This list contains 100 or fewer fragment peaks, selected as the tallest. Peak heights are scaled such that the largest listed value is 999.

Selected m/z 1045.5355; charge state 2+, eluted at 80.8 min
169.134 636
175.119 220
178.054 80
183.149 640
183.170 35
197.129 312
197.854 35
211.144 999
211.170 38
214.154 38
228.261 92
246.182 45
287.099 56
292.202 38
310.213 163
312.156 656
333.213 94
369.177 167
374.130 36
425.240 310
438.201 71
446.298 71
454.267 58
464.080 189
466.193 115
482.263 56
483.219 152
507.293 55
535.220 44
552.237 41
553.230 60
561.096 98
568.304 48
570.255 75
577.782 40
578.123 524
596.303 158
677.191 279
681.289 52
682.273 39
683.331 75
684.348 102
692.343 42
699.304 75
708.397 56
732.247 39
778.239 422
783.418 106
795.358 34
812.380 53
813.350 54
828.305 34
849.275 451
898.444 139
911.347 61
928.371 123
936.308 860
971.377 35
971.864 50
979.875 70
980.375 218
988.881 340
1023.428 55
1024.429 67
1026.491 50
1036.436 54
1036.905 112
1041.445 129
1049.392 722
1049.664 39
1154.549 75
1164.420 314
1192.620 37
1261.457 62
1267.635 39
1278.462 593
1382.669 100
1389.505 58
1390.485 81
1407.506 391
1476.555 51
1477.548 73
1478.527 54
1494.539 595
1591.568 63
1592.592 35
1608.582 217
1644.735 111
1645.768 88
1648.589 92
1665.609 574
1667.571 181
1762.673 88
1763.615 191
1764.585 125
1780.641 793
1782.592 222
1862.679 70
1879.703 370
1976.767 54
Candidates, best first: {"(+57.02)-LRNNEVDQQLDFDLSVK": "15%", "LRNNE(+57.02)VDQQLDFDLSVK": "10%"}
Peaks accounted for for the leading candidate:
898.444  b7
1644.735  b13
783.418  b6
684.348  b5
1382.669  b11
333.213  y3
683.331  b11-NH3++
1154.549  b9
446.298  y4
708.397  y6
1026.491  b8
246.182  y2
577.782  b9++
1267.635  b10
1192.620  y10

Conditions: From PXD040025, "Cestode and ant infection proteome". Sampled organism(s): Temnothorax nylanderi. The peptides result from digestion with trypsin. Which instrument and fragmentation? Q Exactive HF and HCD.